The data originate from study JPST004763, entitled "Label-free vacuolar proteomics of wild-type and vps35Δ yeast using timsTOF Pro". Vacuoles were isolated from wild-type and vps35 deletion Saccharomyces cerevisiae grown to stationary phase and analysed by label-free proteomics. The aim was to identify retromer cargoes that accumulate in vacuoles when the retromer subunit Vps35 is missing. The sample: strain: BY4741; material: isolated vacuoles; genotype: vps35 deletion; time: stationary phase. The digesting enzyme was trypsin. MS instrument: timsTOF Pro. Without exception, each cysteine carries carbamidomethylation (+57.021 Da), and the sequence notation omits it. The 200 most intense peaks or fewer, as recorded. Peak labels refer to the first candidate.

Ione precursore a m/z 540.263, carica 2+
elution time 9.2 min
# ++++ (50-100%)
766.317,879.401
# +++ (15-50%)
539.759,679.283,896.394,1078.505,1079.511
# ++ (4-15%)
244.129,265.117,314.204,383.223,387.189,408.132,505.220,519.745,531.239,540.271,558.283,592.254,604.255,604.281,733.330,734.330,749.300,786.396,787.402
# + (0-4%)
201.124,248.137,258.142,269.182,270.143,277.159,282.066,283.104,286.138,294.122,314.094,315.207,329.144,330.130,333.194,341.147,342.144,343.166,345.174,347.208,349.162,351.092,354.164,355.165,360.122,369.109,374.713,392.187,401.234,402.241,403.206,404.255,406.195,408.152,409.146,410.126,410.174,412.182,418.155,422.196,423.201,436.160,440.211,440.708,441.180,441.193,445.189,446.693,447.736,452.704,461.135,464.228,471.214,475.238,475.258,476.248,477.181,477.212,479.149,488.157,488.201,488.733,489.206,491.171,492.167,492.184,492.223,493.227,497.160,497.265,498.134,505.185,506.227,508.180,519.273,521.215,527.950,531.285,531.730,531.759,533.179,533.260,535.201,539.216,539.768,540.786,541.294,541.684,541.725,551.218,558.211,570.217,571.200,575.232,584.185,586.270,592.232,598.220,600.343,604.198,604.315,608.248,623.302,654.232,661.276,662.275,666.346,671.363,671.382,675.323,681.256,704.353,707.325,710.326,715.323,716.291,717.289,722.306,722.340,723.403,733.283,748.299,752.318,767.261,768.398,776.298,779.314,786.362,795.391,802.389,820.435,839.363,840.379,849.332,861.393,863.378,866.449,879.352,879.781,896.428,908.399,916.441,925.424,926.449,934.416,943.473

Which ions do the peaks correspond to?
y4 (505.220) | y5 +S (592.254) | y6 +S (679.283) | y7 +S (766.317) | y8 +L (879.401) | y8++ (440.211) | b2 +SI (201.124) | b3 +L (314.204) | b4 +S (401.234) | y2-H2O (258.142) | y4-NH3 (488.201) | y5-NH3 (575.232) | y6-H2O (661.276) | y7-H2O (748.299) | y7-NH3 (749.300) | y8-H2O (861.393) | b4-H2O (383.223) | b8-H2O (786.362) | p (1079.511) | b3 M+1 (315.207) | y4-NH3 M+1 (489.206) | y4 M+1 (506.227)

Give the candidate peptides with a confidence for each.
SILSSSNDEK 99%

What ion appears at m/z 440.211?
Ion: y8++. m/z: 440.211. Corresponds to the last 8 residues (LSSSNDEK), charge 2+.

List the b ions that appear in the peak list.
b2, b3 and b4.

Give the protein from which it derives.
GPI ethanolamine phosphate transferase 3 (GPI13, Q07830), residues 9 to 18.